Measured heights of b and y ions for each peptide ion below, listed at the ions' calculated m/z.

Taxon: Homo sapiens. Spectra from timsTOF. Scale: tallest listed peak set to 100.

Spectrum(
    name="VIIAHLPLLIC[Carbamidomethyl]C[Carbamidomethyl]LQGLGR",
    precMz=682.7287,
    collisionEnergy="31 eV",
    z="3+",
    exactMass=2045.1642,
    mass=[232.140,345.224,402.246,429.284,482.229,485.826,530.305,534.340,538.771,542.368,595.313,622.383,643.389,647.424,744.477,803.419,857.561,860.971,917.513,963.450,970.645,974.055,1076.534,1083.729],
    height=[27.4,62.0,35.1,42.3,76.9,62.0,19.7,38.5,27.4,100.0,48.1,10.1,33.2,64.9,9.6,87.0,49.0,40.4,40.4,25.5,32.7,23.6,22.1,33.2],
    annotation=["y2","y3","y4","b8++","y8++","b9++","y5","b5","y9++","b10++","y10++","b11++","y6","b6","b7","y7","b8","y15++","y16++","y8","b9","y17++","y9","b10"]
)

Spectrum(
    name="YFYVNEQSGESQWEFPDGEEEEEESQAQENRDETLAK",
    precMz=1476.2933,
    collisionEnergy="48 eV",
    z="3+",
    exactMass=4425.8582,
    mass=[946.495,1161.004,1217.511,1267.044,1618.681],
    height=[47.4,100.0,69.8,48.3,23.3],
    annotation=["y8","y20++","b10","y22++","b13"]
)

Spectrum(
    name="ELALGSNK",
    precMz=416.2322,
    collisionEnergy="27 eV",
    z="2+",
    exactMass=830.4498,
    mass=[243.134,261.156,314.171,348.188,405.209,518.293,571.309,589.330,685.352,702.414],
    height=[47.7,19.5,34.9,30.3,100.0,94.6,49.0,71.8,17.8,14.5],
    annotation=["b2","y2","b3","y3","y4","y5","b6","y6","b7","y7"]
)

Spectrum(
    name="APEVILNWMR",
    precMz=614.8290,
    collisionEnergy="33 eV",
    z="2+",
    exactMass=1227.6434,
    mass=[306.159,397.208,492.239,510.292,606.282,623.376,719.366,832.450,931.518,1060.561],
    height=[13.9,89.6,75.7,14.5,100.0,35.3,37.6,85.0,45.7,28.9],
    annotation=["y2","b4","y3","b5","y4","b6","y5","y6","y7","y8"]
)

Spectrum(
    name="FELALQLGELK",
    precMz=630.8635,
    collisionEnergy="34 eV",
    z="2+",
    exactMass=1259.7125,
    mass=[277.118,390.202,446.261,461.239,559.345,574.324,687.404,702.382,800.488,871.525,872.488,984.609,1113.651],
    height=[64.2,35.2,57.2,33.8,38.6,64.8,69.7,35.2,84.8,100.0,70.4,33.8,22.1],
    annotation=["b2","b3","y4","b4","y5","b5","y6","b6","y7","y8","b8","y9","y10"]
)

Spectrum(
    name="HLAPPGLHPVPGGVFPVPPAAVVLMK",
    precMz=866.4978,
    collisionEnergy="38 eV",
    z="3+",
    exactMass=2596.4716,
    mass=[251.150,322.187,391.237,414.754,460.759,463.281,490.306,510.293,589.374,634.875,660.411,665.375,686.398,731.448,738.909,741.431,787.436,789.957,823.457,828.501,836.970,888.018,925.554,1005.060,1019.578,1024.622,1090.127,1121.675,1138.653,1174.172,1268.744,1476.811,1578.908],
    height=[31.1,20.6,24.3,34.4,52.8,33.0,3.4,53.6,34.4,26.2,11.6,100.0,22.9,13.5,65.5,15.0,19.8,77.5,18.0,30.3,13.9,27.7,37.1,21.4,19.8,20.2,13.5,16.9,29.6,16.9,19.8,19.8,24.7],
    annotation=["b2","b3","y3","y8++","b9++","y9++","y4","b10++","y5","y12++","y6","b14++","b7","y7","b15++","y15++","b16++","y16++","b8","y8","b17++","y18++","y9","b21++","b10","y10","y22++","y11","y23++","y24++","y12","b15","y16"]
)

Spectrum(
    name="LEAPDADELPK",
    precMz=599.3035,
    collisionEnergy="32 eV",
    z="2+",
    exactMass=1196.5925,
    mass=[243.134,244.166,314.171,357.250,486.292,526.251,601.319,672.356,712.315,787.383,841.357,884.436,955.473,1084.516],
    height=[77.1,34.6,25.0,34.0,34.6,6.4,29.8,52.6,100.0,36.2,43.6,90.4,28.2,50.0],
    annotation=["b2","y2","b3","y3","y4","b5","y5","y6","b7","y7","b8","y8","y9","y10"]
)

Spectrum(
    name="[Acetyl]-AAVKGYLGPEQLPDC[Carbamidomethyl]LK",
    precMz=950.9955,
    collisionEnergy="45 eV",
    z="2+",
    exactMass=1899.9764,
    mass=[420.228,632.307,745.391,873.450,1099.545,1156.567,1156.600,1269.651,1269.684,1432.714,1489.736],
    height=[66.3,73.7,64.2,82.1,57.9,100.0,38.9,22.1,34.7,73.7,50.5],
    annotation=["y3","y5","y6","y7","y9","y10","b11","y11","b12","y12","y13"]
)

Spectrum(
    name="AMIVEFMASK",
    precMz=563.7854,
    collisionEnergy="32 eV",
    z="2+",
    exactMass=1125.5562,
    mass=[316.169,436.222,544.280,583.291,712.333,811.402,822.389,924.486,980.458],
    height=[40.7,76.9,50.0,75.0,49.1,62.9,39.8,100.0,23.1],
    annotation=["b3","y4","b5","y5","y6","y7","b7","y8","b9"]
)

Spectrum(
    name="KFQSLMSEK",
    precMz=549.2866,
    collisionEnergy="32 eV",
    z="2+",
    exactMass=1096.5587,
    mass=[276.155,363.187,494.228,604.345,607.312,694.344,735.386,822.403,822.418,969.471],
    height=[56.7,100.0,50.5,57.7,88.7,63.9,59.8,57.7,60.8,89.7],
    annotation=["y2","y3","y4","b5","y5","y6","b6","y7","b7","y8"]
)

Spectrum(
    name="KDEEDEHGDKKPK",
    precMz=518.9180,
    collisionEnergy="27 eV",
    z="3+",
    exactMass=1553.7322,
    mass=[469.756,591.791,617.241,713.826,746.284,1183.486],
    height=[83.7,68.8,65.0,100.0,12.5,68.8],
    annotation=["y8++","y10++","b5","y12++","b6","b10"]
)

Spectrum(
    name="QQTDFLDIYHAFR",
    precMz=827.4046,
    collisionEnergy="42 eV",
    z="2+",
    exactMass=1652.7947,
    mass=[393.224,530.283,693.347,806.431,921.458,1034.542],
    height=[62.1,84.2,52.6,94.7,81.1,100.0],
    annotation=["y3","y4","y5","y6","y7","y8"]
)

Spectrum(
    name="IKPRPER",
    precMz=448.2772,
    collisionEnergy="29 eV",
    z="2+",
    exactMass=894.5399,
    mass=[401.214,495.340,557.315,654.368,721.436],
    height=[100.0,25.9,19.2,73.2,50.0],
    annotation=["y3","b4","y4","y5","b6"]
)